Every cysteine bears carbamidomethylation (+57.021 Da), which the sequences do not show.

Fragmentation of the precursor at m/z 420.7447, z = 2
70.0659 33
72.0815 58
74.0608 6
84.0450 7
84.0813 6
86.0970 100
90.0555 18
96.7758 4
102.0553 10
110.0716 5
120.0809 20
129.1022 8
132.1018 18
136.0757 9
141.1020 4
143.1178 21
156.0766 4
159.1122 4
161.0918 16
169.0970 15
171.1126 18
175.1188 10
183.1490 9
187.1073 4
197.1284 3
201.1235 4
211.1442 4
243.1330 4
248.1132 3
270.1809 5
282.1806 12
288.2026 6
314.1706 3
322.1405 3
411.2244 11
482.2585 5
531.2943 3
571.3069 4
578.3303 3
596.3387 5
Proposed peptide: GLVPAIEAA
Posterior probability: 95%
Modified residues: none; Formula: C38H65N9O12; Precursor mass error: -0.5 ppm; Explained intensity: 72%; Bond coverage: 4 of 8; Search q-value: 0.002; Observed mass: 839.475 Da; Cleavage: one end was not made by the enzyme; Order not shown by the fragments: G1-L2, P4-E7
Fragment matches: y1 at 90.0555; y2 at 161.0918; y6 at 571.3069; b2 at 171.1126; b3 at 270.1809; a2 at 143.1178; int PA-CO at 141.1020; int PA at 169.0970; int VP at 197.1284; int IE at 243.1330; int PAI at 282.1806; int AIE at 314.1706; int PAIE at 411.2244; int PAIEA at 482.2585; immonium P at 70.0659; immonium V at 72.0815; immonium E-H2O at 84.0450; immonium L/I at 86.0970; immonium E at 102.0553

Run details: Sample conditions: organism: Synechococcus; treatment: cyanophage infection. Digest: trypsin. Spectra from Q Exactive, fragmentation method HCD.